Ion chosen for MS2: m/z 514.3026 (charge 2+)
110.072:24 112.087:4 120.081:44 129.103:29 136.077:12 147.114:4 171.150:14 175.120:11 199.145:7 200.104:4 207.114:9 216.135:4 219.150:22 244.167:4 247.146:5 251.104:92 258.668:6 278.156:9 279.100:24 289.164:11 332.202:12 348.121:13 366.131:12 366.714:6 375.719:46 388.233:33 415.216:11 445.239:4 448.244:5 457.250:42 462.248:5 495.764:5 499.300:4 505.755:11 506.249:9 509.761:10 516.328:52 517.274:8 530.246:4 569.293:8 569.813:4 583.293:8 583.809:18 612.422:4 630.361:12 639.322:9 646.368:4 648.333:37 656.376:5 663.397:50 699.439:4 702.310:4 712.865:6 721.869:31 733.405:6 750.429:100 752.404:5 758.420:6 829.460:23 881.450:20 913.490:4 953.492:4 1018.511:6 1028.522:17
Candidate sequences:
1) VVAQLVEGGR | 85%
PTMs: none
Elemental formula: C44H78N14O14
Monoisotopic mass: 1026.5822 Da
Share of listed intensity explained: 9%
Bonds covered: 6 of 9
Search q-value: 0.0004
Source protein: Peptidase (C3Y92_02845, A0A4V0YQG6)
Position in protein: 256-265
Order taken from the database: V6-E7
Explained peaks:
ion	m/z
y1	175.120
y3	289.164
y5	517.274
y6	630.361
y7	758.420
y8	829.460
b2	199.145
a2	171.150
imm R-17	112.087
Likely also present: VFEGRPNIVDHMK (3+, m/z 514.60): y1 147.114, b2 247.146, y2 278.156, y3 415.216, y4 530.246, b8 913.490, y8 953.492

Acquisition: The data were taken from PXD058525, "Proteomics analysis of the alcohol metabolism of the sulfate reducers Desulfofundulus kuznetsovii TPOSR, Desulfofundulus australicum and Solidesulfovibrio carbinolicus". The digesting enzyme was trypsin. The instrument in this experiment was Orbitrap Exploris 480; ions were fragmented by HCD.